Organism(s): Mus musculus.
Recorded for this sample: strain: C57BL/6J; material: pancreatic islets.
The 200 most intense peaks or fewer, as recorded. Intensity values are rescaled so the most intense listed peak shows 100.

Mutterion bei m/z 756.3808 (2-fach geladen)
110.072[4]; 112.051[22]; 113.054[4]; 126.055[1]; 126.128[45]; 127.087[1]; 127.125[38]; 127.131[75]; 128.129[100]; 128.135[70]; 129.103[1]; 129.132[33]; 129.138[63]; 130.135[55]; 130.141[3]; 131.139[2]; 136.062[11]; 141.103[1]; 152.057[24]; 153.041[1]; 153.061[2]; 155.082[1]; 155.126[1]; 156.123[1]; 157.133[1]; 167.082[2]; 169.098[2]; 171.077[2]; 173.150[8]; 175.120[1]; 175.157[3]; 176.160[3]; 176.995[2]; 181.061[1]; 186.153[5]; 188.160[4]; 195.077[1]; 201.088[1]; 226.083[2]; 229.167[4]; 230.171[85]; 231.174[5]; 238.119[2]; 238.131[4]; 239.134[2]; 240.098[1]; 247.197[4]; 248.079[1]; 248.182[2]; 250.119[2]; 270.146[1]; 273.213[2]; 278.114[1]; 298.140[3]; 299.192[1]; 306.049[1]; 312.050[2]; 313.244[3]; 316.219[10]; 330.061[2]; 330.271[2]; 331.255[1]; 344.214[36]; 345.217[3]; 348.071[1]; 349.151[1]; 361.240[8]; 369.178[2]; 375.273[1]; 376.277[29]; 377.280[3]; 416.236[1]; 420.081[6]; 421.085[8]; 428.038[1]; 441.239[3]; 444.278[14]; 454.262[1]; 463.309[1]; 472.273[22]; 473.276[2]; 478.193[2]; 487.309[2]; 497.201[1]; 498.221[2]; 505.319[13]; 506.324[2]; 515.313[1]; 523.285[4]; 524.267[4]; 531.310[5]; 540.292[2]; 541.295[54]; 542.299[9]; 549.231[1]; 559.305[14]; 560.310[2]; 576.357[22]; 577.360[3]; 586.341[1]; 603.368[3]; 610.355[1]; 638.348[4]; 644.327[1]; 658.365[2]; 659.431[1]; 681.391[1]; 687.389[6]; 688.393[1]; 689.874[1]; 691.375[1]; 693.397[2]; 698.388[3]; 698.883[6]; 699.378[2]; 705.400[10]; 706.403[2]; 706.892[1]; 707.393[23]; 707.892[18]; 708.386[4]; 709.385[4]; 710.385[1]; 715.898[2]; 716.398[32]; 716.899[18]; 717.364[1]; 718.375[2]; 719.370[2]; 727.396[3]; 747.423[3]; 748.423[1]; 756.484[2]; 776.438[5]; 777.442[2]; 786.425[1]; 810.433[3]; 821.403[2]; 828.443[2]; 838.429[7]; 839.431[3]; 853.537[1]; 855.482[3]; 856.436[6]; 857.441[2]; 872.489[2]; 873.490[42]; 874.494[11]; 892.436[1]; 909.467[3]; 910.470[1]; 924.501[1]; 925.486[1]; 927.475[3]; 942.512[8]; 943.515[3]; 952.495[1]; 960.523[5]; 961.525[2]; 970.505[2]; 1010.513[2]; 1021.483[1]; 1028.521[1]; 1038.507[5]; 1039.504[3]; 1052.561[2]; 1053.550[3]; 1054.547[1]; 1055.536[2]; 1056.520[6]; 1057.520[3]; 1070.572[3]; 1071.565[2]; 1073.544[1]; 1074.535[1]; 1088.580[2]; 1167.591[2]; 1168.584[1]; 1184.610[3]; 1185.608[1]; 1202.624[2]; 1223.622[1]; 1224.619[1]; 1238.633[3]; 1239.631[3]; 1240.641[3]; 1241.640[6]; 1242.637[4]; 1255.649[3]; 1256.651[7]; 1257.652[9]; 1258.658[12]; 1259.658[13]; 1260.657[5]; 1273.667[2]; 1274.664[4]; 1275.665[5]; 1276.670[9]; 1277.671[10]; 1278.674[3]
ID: [TMT6plex]-NQS[Phospho]PAEAEK[TMT6plex] - 99%
Modified residues: a TMT 6/10/11-plex tag on the N-terminus, phosphorylation on S3 and a TMT 6/10/11-plex tag on K9 | Molecular formula: C55[13C]8H105N14[15N]2O24P | Monoisotopic mass: 1510.7434 Da | Intensity explained: 67% | Cleavages seen: 8 of 8 | Source protein: Nuclear pore complex protein Nup88 (Nup88, Q8CEC0) | Position in protein: 33-41 | Order not shown by the fragments: none
Interpreted peaks:
mz,ion
128.129,tag reporter
230.171,intact tag
127.131,tag reporter
128.135,tag reporter
129.138,tag reporter
130.135,tag reporter
541.295,b(3)-98
126.128,tag reporter
873.490,y(6)
127.125,tag reporter
344.214,b(1)
129.132,tag reporter
376.277,y(1)
707.393,precursor-98^2
576.357,y(3)
472.273,b(2)
707.892,precursor-98^2+i
444.278,a(2)
505.319,y(2)
874.494,y(6)+i
705.400,y(4)
316.219,a(1)
542.299,b(3)-98+i
942.512,y(7)-98
838.429,b(6)-98
687.389,y(4)-18
231.174,intact tag+i
776.438,y(5)
1038.507,b(8)-98
709.385,b(5)-98
638.348,b(4)-98
708.386,precursor-98^2+2i
855.482,y(6)-18
577.360,y(3)+i
909.467,b(7)-98
1070.572,y(8)-98
377.280,y(1)+i
839.431,b(6)-98+i
130.141,tag reporter
298.140,int PAE
345.217,b(1)+i
943.515,y(7)-98+i
1039.504,b(8)-98+i
487.309,y(2)-18
473.276,b(2)+i
706.403,y(4)+i
369.178,int PAEA
169.098,int PA
1071.565,y(8)-98+i
777.442,y(5)+i
498.221,int PAEAE
506.324,y(2)+i
131.139,tag reporter
910.470,b(7)-98+i
141.103,int PA-28
710.385,b(5)-98+i
201.088,int AE
688.393,y(4)-18+i
454.262,b(2)-18